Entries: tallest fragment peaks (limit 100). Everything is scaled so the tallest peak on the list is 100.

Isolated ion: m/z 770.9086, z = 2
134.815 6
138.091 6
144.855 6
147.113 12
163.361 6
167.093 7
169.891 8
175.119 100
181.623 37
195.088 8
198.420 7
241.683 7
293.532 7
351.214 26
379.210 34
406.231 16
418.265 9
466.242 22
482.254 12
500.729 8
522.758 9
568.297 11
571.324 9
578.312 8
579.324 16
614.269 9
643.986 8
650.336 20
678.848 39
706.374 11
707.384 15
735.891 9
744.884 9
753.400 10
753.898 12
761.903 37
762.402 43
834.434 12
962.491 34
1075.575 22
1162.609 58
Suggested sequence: ALGHSIQQQATSTAK
P(correct): 0.99
PTMs: none | Calculated monoisotopic mass: 1539.8005 Da | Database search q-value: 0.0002 | Protein match: Mitochondrial potassium channel isoform X1 (Ccdc51, A0A9J7FZA2) | Precursor neutral mass: 1539.803 Da | Stretches of unproven order: A1-L2, A10-T11, S12-A14
Explained peaks: 147.113 y1 | 406.231 y4 | 578.312 y6 | 706.374 y7 | 834.434 y8 | 962.491 y9 | 1075.575 y10 | 1162.609 y11 | 650.336 y12(2+) | 678.848 y13(2+) | 379.210 b4 | 466.242 b5 | 579.324 b6 | 707.384 b7 | 482.254 b9(2+) | 568.297 b11(2+) | 351.214 a4 | 761.903 prec-18(2+) | 762.402 prec-17(2+) | 167.093 int(GH-28) | 195.088 int(GH)

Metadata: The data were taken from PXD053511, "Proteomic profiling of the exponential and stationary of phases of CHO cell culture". Sample source (organism): Cricetulus griseus. Experimental condition: strain: CHO-K1GS (non-antibody producing); material: cell pellet; medium: CD FortiCHO with 4 mM L-glutamine; treatment: cycloheximide before harvest; dose: 100 µg/ml for 5 min; time: 96 h (exponential phase). Proteolysis: trypsin. Instrument used: Orbitrap Eclipse. Fragmentation used: HCD.